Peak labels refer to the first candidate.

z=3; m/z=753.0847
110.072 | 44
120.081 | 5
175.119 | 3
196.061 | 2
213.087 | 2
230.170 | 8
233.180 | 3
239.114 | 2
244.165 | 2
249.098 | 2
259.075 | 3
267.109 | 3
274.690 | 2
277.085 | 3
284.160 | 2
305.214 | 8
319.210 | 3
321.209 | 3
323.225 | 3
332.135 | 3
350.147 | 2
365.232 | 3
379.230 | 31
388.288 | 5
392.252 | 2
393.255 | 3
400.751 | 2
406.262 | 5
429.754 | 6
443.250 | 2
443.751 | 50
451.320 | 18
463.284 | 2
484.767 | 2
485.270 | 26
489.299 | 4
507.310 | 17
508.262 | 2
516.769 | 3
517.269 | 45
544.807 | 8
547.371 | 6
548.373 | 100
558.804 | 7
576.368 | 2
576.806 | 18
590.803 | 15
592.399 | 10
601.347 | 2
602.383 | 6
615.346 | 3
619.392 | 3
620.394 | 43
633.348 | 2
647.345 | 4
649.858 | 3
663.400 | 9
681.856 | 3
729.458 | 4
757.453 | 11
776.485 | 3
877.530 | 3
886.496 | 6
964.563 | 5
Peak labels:
451.320  y1 +K(tmtpro)
548.373  y2 +P
274.690  y2++
663.400  y3 +D
776.485  y4 +L
877.530  y5 +T
964.563  y6 +S
406.262  b1 +(tmtpro)-T
507.310  b2 +T
620.394  b3 +I
757.453  b4 +H
379.230  b4++
886.496  b5 +E
443.751  b5++
517.269  b6++ +M(ox)
590.803  b7++ +F
647.345  b8++ +L
489.299  b2-H2O
602.383  b3-H2O
508.262  b6-H2O++
681.856  b9-H2O++
592.399  a3
729.458  a4
213.087  int DP
239.114  int HE-CO
249.098  int HE-H2O
259.075  int EM(ox)-H2O
267.109  int HE
277.085  int EM(ox)
110.072  imm. H
120.081  imm. F
305.214  tag ion
Candidate: (tmtpro)-TTIHEM(ox)FLSTLDPK(tmtpro), 99%
Modified residues: a TMTpro tag on the N-terminus, oxidation on M6 and a TMTpro tag on K14 | Formula: C89[13C]14H167N19[15N]4O30S | Theoretical neutral mass: 2256.2321 Da | Precursor error: +0.1 ppm | Explained intensity: 77% | Bond coverage: 13 of 13 | Protein match: Acyl-coenzyme A thioesterase 9, mitochondrial (ACOT9, Q9Y305) | Location: 259-272 | Species: Homo sapiens | Precursor neutral mass: 2256.232 Da | Order not shown by the fragments: none

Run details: The sample was taken from Homo sapiens. Conditions of this sample: strain: PC3; fraction: 18. Protease: trypsin. Precursors were fragmented using HCD; instrument: Q Exactive.